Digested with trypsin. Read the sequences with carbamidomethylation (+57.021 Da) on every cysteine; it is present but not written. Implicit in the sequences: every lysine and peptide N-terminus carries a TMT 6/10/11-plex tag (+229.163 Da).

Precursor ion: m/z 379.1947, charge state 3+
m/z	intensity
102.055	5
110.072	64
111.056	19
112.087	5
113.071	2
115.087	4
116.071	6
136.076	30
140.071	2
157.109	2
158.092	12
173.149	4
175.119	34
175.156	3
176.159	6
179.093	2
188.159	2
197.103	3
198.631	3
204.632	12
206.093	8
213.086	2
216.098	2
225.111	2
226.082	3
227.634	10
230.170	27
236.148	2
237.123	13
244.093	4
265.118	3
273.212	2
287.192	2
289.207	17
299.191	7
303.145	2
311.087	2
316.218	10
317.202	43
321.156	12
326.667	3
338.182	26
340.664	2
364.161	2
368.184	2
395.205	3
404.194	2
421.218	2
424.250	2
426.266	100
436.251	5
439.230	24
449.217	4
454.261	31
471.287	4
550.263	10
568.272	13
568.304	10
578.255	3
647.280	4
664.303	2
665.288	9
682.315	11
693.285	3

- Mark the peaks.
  {"102.055": "imm(E)", "110.072": "imm(H)", "112.087": "imm(R-NH3)", "136.076": "imm(Y)", "157.109": "y1-H2O", "158.092": "y1-NH3", "175.119": "y1", "216.098": "NE-CO internal", "226.082": "NE-H2O internal", "227.634": "b2++", "230.170": "tag ion", "237.123": "TY-CO internal", "244.093": "NE internal", "265.118": "TY internal", "289.207": "a1", "317.202": "b1", "321.156": "y2-NH3", "338.182": "y2", "340.664": "b4-NH3++", "421.218": "y3-H2O", "426.266": "a2", "436.251": "b2-H2O", "439.230": "y3", "454.261": "b2", "550.263": "y4-H2O", "568.272": "y4", "568.304": "b3", "664.303": "y5-H2O", "665.288": "y5-NH3", "682.315": "y5"}

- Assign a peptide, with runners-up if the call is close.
  SHNETYR
Probability: 99%

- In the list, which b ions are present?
  b1, b2 and b3.